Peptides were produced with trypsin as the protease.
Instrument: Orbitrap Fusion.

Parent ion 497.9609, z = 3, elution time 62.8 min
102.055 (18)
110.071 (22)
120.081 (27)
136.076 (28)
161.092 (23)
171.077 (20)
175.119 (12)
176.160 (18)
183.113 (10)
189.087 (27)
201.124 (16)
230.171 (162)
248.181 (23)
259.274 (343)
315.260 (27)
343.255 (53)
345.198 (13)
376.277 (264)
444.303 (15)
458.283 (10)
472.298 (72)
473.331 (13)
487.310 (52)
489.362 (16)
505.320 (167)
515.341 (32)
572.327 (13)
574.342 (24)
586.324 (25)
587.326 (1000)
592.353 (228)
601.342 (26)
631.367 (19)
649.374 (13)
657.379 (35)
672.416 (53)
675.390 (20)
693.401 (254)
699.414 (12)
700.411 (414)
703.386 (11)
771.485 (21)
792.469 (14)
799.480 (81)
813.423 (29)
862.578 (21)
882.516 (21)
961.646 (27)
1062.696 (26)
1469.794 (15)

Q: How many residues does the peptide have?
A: The peptide has 9 residues.

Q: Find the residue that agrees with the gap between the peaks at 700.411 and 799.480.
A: The gap is 99.069, which matches valine (V), residue mass 99.068.

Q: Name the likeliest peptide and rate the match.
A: (+229.16)-IEDIVTSEK(+229.16) [99%]

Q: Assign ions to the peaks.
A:
- 587.326: b3
- 700.411: b4
- 376.277: y1
- 693.401: y4
- 592.353: y3
- 505.320: y2
- 230.171: intact tag
- 799.480: b5
- 472.298: b2
- 343.255: b1
- 672.416: a4
- 487.310: y2-H2O
- 315.260: a1
- 189.087: int(TS)
- 574.342: y3-H2O
- 161.092: int(TS-CO)
- 771.485: a5
- 882.516: b6-H2O
- 171.077: int(TS-H2O)
- 675.390: y4-H2O
- 102.055: imm. E
- 201.124: int(VT)
- 444.303: a2
- 792.469: y5
- 183.113: int(VT-H2O)

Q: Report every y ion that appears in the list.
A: y1, y2, y3, y4 and y5.